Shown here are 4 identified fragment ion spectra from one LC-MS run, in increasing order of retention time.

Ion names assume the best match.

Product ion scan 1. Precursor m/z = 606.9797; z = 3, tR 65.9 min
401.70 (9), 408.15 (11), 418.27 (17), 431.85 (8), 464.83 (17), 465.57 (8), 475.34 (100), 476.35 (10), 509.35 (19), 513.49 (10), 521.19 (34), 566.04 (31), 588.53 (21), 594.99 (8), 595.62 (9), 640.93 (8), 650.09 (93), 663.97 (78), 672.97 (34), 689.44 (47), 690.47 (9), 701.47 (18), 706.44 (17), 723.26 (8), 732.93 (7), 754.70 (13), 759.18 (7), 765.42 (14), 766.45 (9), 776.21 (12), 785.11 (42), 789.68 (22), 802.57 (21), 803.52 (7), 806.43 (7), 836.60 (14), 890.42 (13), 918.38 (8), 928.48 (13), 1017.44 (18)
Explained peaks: {"y3 +NER": 418.27, "y4 +G": 475.34, "y5 +I": 588.53, "y6 +T": 689.44, "y7 +I": 802.57, "y12 2+": 663.97, "y14 2+ +EL": 785.11, "b8": 918.38, "b9 +V": 1017.44, "b9 2+": 509.35, "b10 2+ +I": 566.04, "b12 2+ +TI": 672.97, "b13 2+ +G": 701.47, "y4 M+1": 476.35, "y6 M+1": 690.47, "y7 M+1": 803.52}
What it could be:
  SYELPDGRVITIGNER (near certain, 99%)
Theoretical neutral mass: 1817.9272 Da
Precursor error: -5.4 ppm
Explained intensity: 56%
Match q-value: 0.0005
Measured neutral mass: 1817.917 Da

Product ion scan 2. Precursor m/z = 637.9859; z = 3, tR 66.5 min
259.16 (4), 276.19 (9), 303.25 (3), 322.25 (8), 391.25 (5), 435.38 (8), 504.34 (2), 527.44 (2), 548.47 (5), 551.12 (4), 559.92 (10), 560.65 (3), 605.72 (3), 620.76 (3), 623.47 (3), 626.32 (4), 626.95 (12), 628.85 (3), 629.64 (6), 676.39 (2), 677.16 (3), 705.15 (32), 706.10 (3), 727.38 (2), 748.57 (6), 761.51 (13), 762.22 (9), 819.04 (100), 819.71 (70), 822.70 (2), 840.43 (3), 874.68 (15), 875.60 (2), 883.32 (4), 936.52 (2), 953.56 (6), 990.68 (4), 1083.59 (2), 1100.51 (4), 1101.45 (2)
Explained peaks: {"y2 +KR": 303.25, "y12 2+": 676.39, "y14 2+ +LG": 761.51, "y15 2+ +D": 819.04, "y16 2+ +Q": 883.32, "b2 +FQ": 276.19, "b3 +D": 391.25, "b4 +L": 504.34, "b2-NH3": 259.16, "y13 2+ or y6": 705.15}
What it could be:
  FQDLGAAYEVLSDAEKR (near certain, 99%)
Theoretical neutral mass: 1910.9374 Da
Precursor error: -0.8 ppm
Explained intensity: 46%
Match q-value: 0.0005
Measured neutral mass: 1910.936 Da

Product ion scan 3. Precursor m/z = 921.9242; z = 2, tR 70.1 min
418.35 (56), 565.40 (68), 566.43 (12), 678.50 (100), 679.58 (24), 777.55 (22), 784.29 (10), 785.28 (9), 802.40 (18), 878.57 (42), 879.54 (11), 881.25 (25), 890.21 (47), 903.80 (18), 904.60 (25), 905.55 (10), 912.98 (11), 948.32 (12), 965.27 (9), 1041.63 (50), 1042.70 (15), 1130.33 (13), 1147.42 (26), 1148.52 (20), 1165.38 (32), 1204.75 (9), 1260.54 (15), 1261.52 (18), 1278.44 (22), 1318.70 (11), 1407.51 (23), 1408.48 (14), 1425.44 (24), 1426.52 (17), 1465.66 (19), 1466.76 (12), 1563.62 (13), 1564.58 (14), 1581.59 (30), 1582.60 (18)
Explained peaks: {"y4": 418.35, "y5 +F": 565.40, "y6 +L": 678.50, "y7 +V": 777.55, "y8 +T": 878.57, "y9 +Y": 1041.63, "y10 +Y": 1204.75, "y11 +N": 1318.70, "b6": 802.40, "b7 +Y": 965.27, "b9 +TV": 1165.38, "b10 +L": 1278.44, "b11 +F": 1425.44, "b13 +GV": 1581.59, "b6-H2O": 784.29, "b7-NH3": 948.32, "b9-H2O": 1147.42, "b10-H2O": 1260.54, "b10-NH3": 1261.52, "b11-H2O": 1407.51, "b13-H2O": 1563.62, "b13-NH3": 1564.58, "y12 or b12-NH3": 1465.66, "prec-H2O 2+": 912.98, "y5 M+1": 566.43, "y6 M+1": 679.58, "y8 M+1": 879.54, "y9 M+1": 1042.70, "b11-H2O M+1": 1408.48, "b11 M+1": 1426.52, "b13 M+1": 1582.60}
What it could be:
  M(ox)TEM(ox)NYYTVLFGVSR (near certain, 99%)
Theoretical neutral mass: 1841.8328 Da
Precursor error: +0.6 ppm
Explained intensity: 81%
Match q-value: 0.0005
Measured neutral mass: 1841.834 Da

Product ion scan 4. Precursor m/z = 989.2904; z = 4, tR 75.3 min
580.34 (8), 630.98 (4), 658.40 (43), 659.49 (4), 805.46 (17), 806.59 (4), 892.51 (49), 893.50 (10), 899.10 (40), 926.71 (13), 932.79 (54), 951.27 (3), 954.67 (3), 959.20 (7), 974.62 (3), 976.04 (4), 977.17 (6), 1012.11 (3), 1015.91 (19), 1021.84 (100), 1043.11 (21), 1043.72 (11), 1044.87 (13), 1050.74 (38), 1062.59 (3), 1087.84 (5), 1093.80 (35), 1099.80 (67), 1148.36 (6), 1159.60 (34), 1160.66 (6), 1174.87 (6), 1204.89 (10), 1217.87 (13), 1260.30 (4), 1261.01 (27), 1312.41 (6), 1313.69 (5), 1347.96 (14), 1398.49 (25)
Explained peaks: {"y5": 658.40, "y6 +F": 805.46, "y7 +S": 892.51, "y9 +AV": 1062.59, "y10 +P": 1159.60, "y10 2+": 580.34, "y11 2+ +T": 630.98, "b9": 954.67, "b21 2+": 1043.11, "b23 2+ +PL": 1148.36, "b24 2+ +L": 1204.89, "b26 2+ +SQ": 1312.41, "b27 2+ +A": 1347.96, "b27 3+": 899.10, "b28 2+ +T": 1398.49, "b28 3+": 932.79, "b31 3+ +PAV": 1021.84, "b32 3+ +S": 1050.74, "b37 3+": 1261.01, "y8-NH3": 974.62, "y12-H2O": 1313.69, "b36 3+ or y35-H2O 3+": 1217.87, "y5 M+1": 659.49, "y6 M+1": 806.59, "y7 M+1": 893.50, "y10 M+1": 1160.66}
What it could be:
  GLDVDKINVPVIGGHSGVTIIPLLSQATPAVSFPQEER (very likely, 90%)
Theoretical neutral mass: 3953.1262 Da
Precursor error: +1.6 ppm
Explained intensity: 74%
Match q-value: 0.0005
Measured neutral mass: 3953.132 Da

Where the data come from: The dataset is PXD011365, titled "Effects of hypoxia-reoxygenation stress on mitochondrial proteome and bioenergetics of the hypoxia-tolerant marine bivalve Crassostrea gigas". Sampled organism(s): Magallana gigas. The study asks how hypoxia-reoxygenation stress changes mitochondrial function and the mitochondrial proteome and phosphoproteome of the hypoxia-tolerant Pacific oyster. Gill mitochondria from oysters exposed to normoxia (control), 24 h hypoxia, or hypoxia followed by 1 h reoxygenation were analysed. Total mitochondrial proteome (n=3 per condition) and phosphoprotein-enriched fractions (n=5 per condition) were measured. Proteins were cut into peptides with trypsin. The peptide ions were fragmented by CID. The fragment scans are low resolution (about ±0.5 m/z).